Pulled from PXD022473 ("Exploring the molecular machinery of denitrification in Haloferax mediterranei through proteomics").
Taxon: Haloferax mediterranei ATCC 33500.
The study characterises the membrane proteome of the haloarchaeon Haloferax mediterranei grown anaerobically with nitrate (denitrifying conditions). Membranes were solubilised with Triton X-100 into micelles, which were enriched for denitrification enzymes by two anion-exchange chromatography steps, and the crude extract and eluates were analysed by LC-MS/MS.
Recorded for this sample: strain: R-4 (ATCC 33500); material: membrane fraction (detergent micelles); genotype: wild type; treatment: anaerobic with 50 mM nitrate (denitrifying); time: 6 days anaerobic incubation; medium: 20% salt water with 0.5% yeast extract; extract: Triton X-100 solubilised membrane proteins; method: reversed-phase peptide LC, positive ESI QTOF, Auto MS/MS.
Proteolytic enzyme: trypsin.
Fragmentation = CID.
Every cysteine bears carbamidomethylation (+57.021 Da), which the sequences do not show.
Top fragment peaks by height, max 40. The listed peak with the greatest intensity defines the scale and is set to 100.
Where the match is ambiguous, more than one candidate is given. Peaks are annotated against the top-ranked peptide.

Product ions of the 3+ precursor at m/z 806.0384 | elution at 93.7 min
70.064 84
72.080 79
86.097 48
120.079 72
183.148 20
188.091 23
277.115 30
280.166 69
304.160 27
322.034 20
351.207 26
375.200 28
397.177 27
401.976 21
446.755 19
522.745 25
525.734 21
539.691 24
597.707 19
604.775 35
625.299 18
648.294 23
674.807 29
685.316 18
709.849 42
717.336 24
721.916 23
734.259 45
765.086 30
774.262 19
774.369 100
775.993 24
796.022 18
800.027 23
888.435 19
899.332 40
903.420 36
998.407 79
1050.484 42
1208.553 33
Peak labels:
m/z 304.160: y2+ +ER
m/z 375.200: y3+ +A
m/z 774.369: y7+
m/z 903.420: y8+ +E
m/z 1050.484: y9+ +F
m/z 604.775: y11++ +SA
m/z 709.849: y13++ +PI
m/z 899.332: b8+
m/z 998.407: b9+ +V
m/z 1208.553: b11+ +PI
m/z 734.259: b7-H2O+
m/z 800.027: prec-H2O+++
m/z 277.115: internal-FE
m/z 70.064: P immonium
m/z 72.080: V immonium
m/z 86.097: L/I immonium
m/z 120.079: F immonium
Peptide: FN(deam)SDDATFVPISAFEGDNIAER - 85%
Mods: deamidation on N2; Calculated monoisotopic mass: 2415.0866 Da; Intensity explained: 60%; Bond coverage: 8 of 21; Protein's organism: Haloferax mediterranei; Measured neutral mass: 2415.093 Da; Stretches of unproven order: F1-F8, P10-I11, S12-A13, G16-I19, E21-R22